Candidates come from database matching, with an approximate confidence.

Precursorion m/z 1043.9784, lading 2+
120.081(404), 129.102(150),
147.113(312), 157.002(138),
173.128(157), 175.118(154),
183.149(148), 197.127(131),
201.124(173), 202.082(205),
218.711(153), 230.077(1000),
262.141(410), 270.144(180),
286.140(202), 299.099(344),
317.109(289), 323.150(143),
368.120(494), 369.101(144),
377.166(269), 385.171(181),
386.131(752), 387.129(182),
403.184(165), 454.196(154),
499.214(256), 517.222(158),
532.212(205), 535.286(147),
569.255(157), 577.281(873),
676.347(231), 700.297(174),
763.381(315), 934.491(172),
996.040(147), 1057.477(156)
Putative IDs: {"NDSSLIDGLDMYSVSIDDK": "99%"}
PTMs: none | Formula: C87H139N21O36S | Calculated mass: 2085.9412 Da | Mass error: +0.5 ppm | Share of listed intensity explained: 64% | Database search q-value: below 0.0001 | From protein: Phage lipoprotein (PMI0518, B4EV51) | Residues: 70-88 | Species: Proteus mirabilis | Measured neutral mass: 2085.942 Da | Residues whose order the peaks leave open: N1-D2, S4-L5, I6-D10, M11-Y12, S15-I16
Peak assignments: 230.077 b2, 577.281 y5, 386.131 b4-18, 262.141 y2, 299.099 b3-18, 763.381 y7, 147.113 y1, 317.109 b3, 377.166 y3, 499.214 b5-18, 676.347 y6, 202.082 a2, 286.140 int IDG, 201.124 int SL, 403.184 int DSSL, 517.222 b5, 173.128 int SL-28, 1057.477 y9, 129.102 y1-18

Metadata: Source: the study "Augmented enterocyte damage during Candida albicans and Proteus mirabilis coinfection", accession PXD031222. Species in the dataset: Candida albicans and Proteus mirabilis HI4320. Recorded for this sample: strain: HI4320; medium: KBM cell culture medium; treatment: none (unconditioned medium); time: 5 h. The protein sample was treated with trypsin for digestion. The measurements were made on Q Exactive HF.